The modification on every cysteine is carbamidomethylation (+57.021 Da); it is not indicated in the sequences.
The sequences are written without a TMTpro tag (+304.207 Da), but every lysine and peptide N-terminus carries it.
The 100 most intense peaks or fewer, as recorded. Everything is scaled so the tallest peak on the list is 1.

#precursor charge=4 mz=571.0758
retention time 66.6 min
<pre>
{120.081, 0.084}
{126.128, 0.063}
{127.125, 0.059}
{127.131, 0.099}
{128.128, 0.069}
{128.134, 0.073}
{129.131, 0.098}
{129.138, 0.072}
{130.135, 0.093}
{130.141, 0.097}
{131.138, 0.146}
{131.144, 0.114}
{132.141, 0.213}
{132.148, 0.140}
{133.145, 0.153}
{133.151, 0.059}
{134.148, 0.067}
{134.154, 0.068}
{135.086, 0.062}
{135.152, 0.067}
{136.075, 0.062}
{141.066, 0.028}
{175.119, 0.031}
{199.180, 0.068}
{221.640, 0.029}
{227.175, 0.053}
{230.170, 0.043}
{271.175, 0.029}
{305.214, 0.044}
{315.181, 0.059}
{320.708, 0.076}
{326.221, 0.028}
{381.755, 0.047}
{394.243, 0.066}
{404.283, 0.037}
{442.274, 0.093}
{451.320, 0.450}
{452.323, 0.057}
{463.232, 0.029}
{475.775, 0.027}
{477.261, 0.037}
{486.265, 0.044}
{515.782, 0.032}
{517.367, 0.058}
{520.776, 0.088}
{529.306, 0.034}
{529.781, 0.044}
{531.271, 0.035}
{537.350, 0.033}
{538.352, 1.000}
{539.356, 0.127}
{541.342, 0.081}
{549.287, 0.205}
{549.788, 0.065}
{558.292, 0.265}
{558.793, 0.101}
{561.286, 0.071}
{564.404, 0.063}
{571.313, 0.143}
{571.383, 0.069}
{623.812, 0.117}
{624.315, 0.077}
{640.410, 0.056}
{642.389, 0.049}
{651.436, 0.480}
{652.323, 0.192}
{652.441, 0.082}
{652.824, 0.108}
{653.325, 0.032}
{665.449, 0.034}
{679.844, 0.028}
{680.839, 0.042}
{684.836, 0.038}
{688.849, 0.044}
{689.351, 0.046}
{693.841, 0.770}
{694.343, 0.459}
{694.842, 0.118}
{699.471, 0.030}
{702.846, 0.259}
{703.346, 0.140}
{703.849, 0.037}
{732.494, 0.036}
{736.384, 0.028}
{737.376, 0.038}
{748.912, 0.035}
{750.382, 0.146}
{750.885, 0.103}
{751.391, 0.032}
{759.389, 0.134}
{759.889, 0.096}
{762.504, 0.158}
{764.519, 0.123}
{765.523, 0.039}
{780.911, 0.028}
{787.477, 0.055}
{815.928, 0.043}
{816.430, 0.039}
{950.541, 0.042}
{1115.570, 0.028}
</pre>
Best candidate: HSLGGGTGSGMGTLLISK
Posterior probability: 99%
Monoisotopic mass: 2280.2757 Da; Explained intensity: 81%; Bond coverage: 13 of 17; Order not shown by the fragments: G4-G8
Annotation: 126.128 [reporter ion], 127.125 [reporter ion], 127.131 [reporter ion], 128.128 [reporter ion], 128.134 [reporter ion], 129.131 [reporter ion], 129.138 [reporter ion], 130.135 [reporter ion], 130.141 [reporter ion], 131.138 [reporter ion], 131.144 [reporter ion], 132.141 [reporter ion], 132.148 [reporter ion], 133.145 [reporter ion], 133.151 [reporter ion], 134.148 [reporter ion], 134.154 [reporter ion], 135.152 [reporter ion], 199.180 [internal-LL-CO], 221.640 [b1++], 227.175 [internal-LL], 305.214 [tag ion], 326.221 [y3++], 442.274 [b1], 451.320 [y1], 452.323 [y1 13C], 477.261 [b8-H2O++], 486.265 [b8++], 520.776 [b9-H2O++], 529.306 [b2], 529.781 [b9++], 538.352 [y2], 539.356 [y2 13C], 549.287 [b10-H2O++], 549.788 [b10-H2O++ 13C], 558.292 [b10++], 558.793 [b10++ 13C], 623.812 [b11++], 624.315 [b11++ 13C], 642.389 [b3], 651.436 [y3], 652.323 [b12++], 652.441 [y3 13C], 652.824 [b12++ 13C], 653.325 [b12++ 13C2], 693.841 [b13-H2O++], 694.343 [b13-H2O++ 13C], 694.842 [b13-H2O++ 13C2], 702.846 [b13++], 703.346 [b13++ 13C], 703.849 [b13++ 13C2], 750.382 [b14-H2O++], 750.885 [b14-H2O++ 13C], 751.391 [b14-H2O++ 13C2], 759.389 [b14++], 759.889 [b14++ 13C], 764.519 [y4], 765.523 [y4 13C], 815.928 [b15++], 816.430 [b15++ 13C], 1115.570 [b10]

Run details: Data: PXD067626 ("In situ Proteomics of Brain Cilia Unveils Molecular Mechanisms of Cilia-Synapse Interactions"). The material is from Mus musculus. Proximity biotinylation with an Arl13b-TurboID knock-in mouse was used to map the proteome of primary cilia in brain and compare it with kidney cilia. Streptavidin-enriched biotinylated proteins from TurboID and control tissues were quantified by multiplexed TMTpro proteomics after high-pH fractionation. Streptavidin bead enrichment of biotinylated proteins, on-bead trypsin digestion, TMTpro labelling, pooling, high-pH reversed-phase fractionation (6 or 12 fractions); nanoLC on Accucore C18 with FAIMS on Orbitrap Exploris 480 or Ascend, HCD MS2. Experimental condition: extract: streptavidin-enriched biotinylated proteins; fraction: fraction 10. Protease for the digest: trypsin. Fragmented by HCD.